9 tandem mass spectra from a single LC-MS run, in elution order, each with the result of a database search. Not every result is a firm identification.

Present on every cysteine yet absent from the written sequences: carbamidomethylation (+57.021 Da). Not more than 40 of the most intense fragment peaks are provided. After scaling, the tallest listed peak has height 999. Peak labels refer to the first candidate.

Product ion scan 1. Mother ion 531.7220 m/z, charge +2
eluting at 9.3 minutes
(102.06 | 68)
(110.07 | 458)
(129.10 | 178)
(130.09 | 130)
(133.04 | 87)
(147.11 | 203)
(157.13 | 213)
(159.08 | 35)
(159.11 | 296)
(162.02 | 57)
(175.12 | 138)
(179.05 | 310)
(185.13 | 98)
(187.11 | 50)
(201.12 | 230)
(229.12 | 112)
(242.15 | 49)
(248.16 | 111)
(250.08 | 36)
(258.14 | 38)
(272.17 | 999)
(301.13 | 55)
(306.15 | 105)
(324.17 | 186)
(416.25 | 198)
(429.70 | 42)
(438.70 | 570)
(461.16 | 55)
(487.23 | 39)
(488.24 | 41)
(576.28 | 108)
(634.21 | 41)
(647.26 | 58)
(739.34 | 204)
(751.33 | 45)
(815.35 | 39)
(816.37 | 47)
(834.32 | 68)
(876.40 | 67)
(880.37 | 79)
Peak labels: 102.06 [E immonium] | 110.07 [H immonium] | 133.04 [C(cam) immonium] | 179.05 [y1] | 201.12 [a2] | 229.12 [b2] | 250.08 [y2] | 634.21 [y5] | 834.32 [y7]
Ranking:
#1 VETVHCSAC 0.70
#2 something unlisted 0.30

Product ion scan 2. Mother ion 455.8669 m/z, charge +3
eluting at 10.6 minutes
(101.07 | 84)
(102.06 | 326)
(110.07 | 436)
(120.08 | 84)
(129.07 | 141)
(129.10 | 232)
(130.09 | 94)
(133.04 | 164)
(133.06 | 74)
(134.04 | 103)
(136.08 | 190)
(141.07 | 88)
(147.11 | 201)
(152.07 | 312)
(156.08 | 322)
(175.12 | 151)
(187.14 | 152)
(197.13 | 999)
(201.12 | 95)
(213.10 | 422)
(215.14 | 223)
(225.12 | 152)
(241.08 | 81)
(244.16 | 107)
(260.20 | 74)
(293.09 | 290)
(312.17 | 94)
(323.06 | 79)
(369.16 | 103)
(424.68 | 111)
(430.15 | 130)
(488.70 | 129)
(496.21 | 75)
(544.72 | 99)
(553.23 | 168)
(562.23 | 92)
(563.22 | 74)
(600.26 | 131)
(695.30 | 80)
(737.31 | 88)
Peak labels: 101.07 [Q immonium] | 102.06 [a1] | 110.07 [H immonium] | 133.04 [C(cam) immonium] | 133.06 [y1] | 215.14 [a2] | 225.12 [b2-H2O] | 293.09 [y2] | 369.16 [y6^2+] | 424.68 [y7-NH3^2+] | 430.15 [y3] | 488.70 [y8-H2O^2+] | 553.23 [y9-H2O^2+] | 562.23 [y9^2+] | 600.26 [y5] | 737.31 [y6]
Ranking:
#1 ELEEQHGIHCN 0.99
Elemental formula: C55H84N18O21S; Protein: Transaldolase (TALDO1, P37837); Residues: 155-165; Termini: one end was not made by the enzyme; Stretches of unproven order: E1-L2, E3-Q5, G7-I8

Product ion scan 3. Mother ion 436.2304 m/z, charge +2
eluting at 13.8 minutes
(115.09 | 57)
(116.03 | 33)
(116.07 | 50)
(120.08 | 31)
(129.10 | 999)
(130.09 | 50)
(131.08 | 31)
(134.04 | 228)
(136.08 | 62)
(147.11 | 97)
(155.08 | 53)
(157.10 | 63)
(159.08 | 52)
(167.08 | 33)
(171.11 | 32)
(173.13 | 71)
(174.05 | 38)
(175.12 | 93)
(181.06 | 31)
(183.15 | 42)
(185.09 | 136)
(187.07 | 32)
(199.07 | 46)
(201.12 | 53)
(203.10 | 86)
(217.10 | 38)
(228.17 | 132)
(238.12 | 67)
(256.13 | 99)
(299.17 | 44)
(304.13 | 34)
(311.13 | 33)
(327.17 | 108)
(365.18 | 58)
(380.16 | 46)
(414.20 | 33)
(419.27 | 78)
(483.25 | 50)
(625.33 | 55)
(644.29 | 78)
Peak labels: 116.03 [y1-H2O] | 131.08 [a2] | 134.04 [y1] | 159.08 [b2] | 414.20 [b5]
Ranking:
#1 TGGTPKVPD 0.35
#2 GIHRCTK 0.05
#3 something unlisted 0.60

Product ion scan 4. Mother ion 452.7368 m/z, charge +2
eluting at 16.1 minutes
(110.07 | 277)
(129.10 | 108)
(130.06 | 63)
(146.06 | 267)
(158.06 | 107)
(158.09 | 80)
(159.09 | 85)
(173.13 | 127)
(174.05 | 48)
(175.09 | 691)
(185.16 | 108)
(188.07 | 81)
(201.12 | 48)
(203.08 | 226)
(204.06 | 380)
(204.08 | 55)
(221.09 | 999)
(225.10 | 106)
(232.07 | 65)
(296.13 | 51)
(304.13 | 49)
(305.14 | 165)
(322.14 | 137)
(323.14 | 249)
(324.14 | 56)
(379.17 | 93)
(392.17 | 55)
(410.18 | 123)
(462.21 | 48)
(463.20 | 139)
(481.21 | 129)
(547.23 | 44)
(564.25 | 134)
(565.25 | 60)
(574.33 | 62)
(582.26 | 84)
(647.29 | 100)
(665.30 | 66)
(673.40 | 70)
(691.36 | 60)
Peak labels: 158.09 [y1-NH3] | 204.08 [a2] | 232.07 [b2] | 574.33 [y5] | 673.40 [y6]
Ranking:
#1 CAVAINTR 0.40
#2 something unlisted 0.60

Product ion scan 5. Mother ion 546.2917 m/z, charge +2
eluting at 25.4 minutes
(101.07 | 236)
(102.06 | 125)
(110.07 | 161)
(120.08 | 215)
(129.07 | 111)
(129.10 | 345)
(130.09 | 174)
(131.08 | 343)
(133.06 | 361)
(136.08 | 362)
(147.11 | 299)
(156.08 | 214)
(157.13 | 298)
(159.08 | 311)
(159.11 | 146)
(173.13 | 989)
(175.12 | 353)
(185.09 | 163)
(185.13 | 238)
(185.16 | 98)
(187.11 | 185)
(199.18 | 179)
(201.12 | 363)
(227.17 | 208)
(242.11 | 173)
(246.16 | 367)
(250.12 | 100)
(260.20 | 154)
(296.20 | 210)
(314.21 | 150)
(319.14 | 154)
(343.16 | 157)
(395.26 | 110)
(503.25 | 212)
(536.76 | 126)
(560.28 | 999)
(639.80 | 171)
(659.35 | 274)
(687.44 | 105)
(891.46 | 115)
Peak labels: 110.07 [H immonium] | 136.08 [Y immonium] | 156.08 [y1] | 173.13 [a2] | 201.12 [b2] | 296.20 [int TIV-H2O] | 314.21 [int TIV] | 319.14 [y2] | 891.46 [y8]
Ranking:
#1 TVTSATIVYH 0.35
#2 something unlisted 0.65

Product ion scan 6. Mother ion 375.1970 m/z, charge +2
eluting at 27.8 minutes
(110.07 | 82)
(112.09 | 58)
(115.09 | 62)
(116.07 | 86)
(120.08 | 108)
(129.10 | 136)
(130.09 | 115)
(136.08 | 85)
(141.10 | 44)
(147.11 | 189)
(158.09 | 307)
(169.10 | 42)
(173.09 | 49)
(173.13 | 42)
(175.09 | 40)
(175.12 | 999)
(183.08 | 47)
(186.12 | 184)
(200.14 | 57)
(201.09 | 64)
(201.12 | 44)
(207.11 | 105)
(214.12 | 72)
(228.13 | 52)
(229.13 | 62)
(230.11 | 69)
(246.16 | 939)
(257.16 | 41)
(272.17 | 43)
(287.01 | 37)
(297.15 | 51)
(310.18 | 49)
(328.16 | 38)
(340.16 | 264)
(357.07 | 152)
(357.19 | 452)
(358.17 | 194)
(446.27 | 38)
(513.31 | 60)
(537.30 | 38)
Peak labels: none made
Ranking: unassigned

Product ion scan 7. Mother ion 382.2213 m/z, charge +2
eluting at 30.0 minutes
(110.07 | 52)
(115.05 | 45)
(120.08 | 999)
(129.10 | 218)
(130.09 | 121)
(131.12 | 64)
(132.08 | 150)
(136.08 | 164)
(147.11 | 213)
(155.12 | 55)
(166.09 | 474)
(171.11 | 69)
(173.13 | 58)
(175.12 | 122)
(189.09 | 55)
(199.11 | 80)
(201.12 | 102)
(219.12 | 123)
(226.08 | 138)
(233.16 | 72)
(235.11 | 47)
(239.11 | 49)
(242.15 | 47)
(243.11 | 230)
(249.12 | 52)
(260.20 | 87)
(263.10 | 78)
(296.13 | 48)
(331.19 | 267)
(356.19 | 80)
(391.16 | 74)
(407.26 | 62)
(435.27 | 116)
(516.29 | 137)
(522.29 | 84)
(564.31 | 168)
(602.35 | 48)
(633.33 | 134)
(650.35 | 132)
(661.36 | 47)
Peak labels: 120.08 [F immonium] | 129.10 [y1-H2O] | 130.09 [y1-NH3] | 147.11 [y1] | 171.11 [b2] | 260.20 [y2] | 391.16 [int GGEF] | 407.26 [y3] | 633.33 [y6-NH3] | 650.35 [y6]
Ranking:
#1 LGGEFLK 0.98
Elemental formula: C36H58N8O10; Protein: Importin subunit beta-1 (KPNB1, Q14974); Residues: 639-645; Termini: one end was not made by the enzyme; Stretches of unproven order: G3-E4

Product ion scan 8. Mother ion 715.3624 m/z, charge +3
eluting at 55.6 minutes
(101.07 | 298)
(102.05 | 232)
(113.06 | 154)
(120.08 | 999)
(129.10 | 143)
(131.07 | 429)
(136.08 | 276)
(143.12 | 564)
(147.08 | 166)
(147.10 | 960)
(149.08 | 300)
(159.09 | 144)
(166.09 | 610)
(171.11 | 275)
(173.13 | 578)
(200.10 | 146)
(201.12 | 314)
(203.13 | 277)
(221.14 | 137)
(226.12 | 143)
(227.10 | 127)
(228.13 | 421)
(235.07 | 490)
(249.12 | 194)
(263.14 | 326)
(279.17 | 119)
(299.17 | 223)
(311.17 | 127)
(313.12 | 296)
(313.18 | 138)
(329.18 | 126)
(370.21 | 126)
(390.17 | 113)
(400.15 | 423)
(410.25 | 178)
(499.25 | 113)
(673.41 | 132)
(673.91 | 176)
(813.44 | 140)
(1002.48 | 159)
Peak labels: 101.07 [Q immonium] | 102.05 [E immonium] | 120.08 [F immonium] | 143.12 [a2] | 166.09 [y1] | 171.11 [b2] | 228.13 [b3] | 249.12 [y2-CH4SO] | 299.17 [int AVQ] | 311.17 [b4-H2O] | 313.12 [y2] | 313.18 [int QAI] | 329.18 [b4] | 370.21 [int AVQA] | 400.15 [y3] | 1002.48 [b10-H2O]
Ranking:
#1 GIGTVTFEQSIEAVQAISM(ox)F 0.75
#2 something unlisted 0.25

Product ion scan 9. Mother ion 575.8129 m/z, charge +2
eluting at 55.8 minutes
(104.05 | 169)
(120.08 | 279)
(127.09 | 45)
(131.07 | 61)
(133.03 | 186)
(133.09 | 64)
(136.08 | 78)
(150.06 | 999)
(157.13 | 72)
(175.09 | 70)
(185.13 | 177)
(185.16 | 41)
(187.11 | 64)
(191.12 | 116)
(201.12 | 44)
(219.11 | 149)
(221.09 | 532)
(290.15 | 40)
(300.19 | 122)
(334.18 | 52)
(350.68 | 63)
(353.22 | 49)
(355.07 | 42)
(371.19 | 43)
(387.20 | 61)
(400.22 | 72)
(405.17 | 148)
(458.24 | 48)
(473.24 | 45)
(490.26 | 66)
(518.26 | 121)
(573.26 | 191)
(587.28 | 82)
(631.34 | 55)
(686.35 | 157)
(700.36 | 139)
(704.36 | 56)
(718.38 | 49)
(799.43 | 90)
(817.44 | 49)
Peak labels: 104.05 [M immonium] | 120.08 [F immonium] | 150.06 [y1] | 157.13 [int LA-CO] | 185.13 [int LA] | 187.11 [int SV] | 191.12 [a2] | 201.12 [int IS] | 219.11 [b2] | 221.09 [y2] | 290.15 [b3] | 300.19 [int ISV] | 334.18 [y3] | 371.19 [int AADI] | 405.17 [b4] | 518.26 [b5] | 631.34 [b6] | 700.36 [b7-H2O] | 718.38 [b7] | 799.43 [b8-H2O] | 817.44 [b8]
Ranking:
#1 FAADIISVLAM 0.99
Elemental formula: C53H87N11O15S; Protein: 26S proteasome non-ATPase regulatory subunit 2 (PSMD2, Q13200); Residues: 121-131; Termini: one end was not made by the enzyme; Stretches of unproven order: F1-A2

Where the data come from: The sample under study is from Homo sapiens. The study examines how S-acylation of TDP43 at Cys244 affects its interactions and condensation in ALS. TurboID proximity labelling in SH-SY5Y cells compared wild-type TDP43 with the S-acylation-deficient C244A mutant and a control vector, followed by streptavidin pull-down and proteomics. The sample: strain: SH-SY5Y; material: cells; genotype: TurboID-TDP43 wild type; extract: streptavidin pull-down. Digested with trypsin. Acquisition: HCD on Q Exactive.